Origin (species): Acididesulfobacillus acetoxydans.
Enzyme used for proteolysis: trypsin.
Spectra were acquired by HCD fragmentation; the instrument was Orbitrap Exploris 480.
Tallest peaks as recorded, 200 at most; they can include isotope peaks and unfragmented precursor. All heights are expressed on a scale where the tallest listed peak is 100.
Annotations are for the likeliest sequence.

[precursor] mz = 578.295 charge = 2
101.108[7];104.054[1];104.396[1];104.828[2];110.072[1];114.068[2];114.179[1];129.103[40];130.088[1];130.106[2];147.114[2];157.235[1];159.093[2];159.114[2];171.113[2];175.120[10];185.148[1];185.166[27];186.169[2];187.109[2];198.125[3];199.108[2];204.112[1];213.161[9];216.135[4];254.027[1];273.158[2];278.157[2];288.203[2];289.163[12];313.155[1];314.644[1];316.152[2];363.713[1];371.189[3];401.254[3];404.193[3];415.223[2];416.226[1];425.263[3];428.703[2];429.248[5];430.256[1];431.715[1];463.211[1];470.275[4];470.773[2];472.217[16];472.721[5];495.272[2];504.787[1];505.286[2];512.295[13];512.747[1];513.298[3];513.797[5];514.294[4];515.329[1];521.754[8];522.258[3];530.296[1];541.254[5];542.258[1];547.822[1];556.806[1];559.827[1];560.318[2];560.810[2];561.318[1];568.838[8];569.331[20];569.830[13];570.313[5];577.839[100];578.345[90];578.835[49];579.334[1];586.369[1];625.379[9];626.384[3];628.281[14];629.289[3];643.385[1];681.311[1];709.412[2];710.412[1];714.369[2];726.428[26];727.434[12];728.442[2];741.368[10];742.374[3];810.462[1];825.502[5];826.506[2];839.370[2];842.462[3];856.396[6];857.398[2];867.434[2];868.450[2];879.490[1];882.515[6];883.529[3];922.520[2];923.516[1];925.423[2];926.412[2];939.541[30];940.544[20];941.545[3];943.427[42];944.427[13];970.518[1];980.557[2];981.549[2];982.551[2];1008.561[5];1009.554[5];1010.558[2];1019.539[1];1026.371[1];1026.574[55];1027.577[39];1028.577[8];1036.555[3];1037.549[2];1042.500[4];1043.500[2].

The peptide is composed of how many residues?
It contains 10 residues.

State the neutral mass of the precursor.
Computed: 1154.575 Da. Method: (m/z − 1.00728) × 2.

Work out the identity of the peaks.
  943.43 y8
  185.17 a2
  472.22 y8++
  628.28 y5
  944.43 y8 M+1
  289.16 y2
  741.37 y6
  175.12 y1
  213.16 b2
  521.75 y9++
  856.40 y7
  472.72 y8++ M+1
  541.25 y4
  1042.50 y9
  629.29 y5 M+1
  742.37 y6 M+1
  404.19 y3
  522.26 y9++ M+1
  371.19 y6++
  926.41 y8-NH3
  867.43 b8
  316.15 int(SDL)
  415.22 b4
  428.70 y7++
  857.40 y7 M+1
  839.37 y7-NH3
  1043.50 y9 M+1
  186.17 a2 M+1
  925.42 y8-H2O
  463.21 y8-H2O++
  110.07 H immonium
  314.64 y5++
  416.23 b4 M+1
  512.75 y9-H2O++
  542.26 y4 M+1

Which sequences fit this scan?
1. LVSDLSHDNR - very strong
Probable second peptide in the scan: KSGGVTISHLR, 2+, precursor 577.84. Ions: b2 216.14, b3 273.16, y2 288.20, y3 425.26, b5 429.25, y4 512.30, b6 530.30, y5 625.38, b7 643.39, y6 726.43, y7 825.50, y8 882.52, y9 939.54, b10 980.56, y10 1026.57